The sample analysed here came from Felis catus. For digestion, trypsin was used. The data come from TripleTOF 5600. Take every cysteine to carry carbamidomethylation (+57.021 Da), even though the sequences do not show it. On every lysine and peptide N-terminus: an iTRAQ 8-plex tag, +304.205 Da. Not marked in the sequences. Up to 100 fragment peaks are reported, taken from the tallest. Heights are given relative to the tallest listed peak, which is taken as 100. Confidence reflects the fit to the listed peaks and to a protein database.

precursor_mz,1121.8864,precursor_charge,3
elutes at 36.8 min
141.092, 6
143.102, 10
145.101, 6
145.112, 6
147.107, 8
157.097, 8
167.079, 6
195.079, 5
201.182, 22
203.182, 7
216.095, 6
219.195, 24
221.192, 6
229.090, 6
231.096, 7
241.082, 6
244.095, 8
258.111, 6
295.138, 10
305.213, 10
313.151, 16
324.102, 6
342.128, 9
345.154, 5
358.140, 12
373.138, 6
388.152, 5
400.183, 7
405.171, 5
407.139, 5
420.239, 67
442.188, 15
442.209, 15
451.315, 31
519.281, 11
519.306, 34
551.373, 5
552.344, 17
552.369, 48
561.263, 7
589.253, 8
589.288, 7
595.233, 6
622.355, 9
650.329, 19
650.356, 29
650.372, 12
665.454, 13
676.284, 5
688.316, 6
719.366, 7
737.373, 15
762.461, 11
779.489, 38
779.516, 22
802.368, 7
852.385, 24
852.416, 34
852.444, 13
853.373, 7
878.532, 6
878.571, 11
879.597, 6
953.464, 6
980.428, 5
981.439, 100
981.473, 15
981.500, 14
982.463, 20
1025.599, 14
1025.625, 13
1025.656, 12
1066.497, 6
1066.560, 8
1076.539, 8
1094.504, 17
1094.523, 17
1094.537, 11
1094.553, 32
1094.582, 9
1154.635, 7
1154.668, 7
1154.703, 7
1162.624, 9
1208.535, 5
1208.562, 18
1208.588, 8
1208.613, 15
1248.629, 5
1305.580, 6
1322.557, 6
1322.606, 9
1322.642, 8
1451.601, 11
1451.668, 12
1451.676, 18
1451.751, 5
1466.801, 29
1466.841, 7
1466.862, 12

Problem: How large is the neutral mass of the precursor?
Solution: Taking the proton mass 1.00728 off the m/z and then multiplying by 3 gives 3362.637 Da.

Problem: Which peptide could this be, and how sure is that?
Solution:
* DVMSDEINNEETESPSQEFVNITK - 99%

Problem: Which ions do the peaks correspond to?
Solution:
| m/z | ion |
|---|---|
| 231.096 | int(ET) |
| 295.138 | int(PSQ-H2O) |
| 305.213 | whole tag |
| 313.151 | int(PSQ) |
| 400.183 | int(SPSQ) |
| 420.239 | b1 |
| 451.315 | y1 |
| 519.306 | b2 |
| 552.369 | y2 |
| 622.355 | a3 |
| 650.356 | b3 |
| 665.454 | y3 |
| 719.366 | b4-H2O |
| 737.373 | b4 |
| 762.461 | y4-NH3 |
| 779.489 | y4 |
| 852.416 | b5 |
| 878.571 | y5 |
| 981.439 | b6 |
| 1025.625 | y6 |
| 1076.539 | b7-H2O |
| 1094.537 | b7 |
| 1154.668 | y7 |
| 1208.588 | b8 |
| 1305.580 | b9-NH3 |
| 1322.606 | b9 |
| 1451.668 | b10 |
| 1466.801 | y10 |

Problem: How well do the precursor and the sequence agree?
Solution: The mass error is +2.6 ppm, as the calculated m/z is 1121.8834.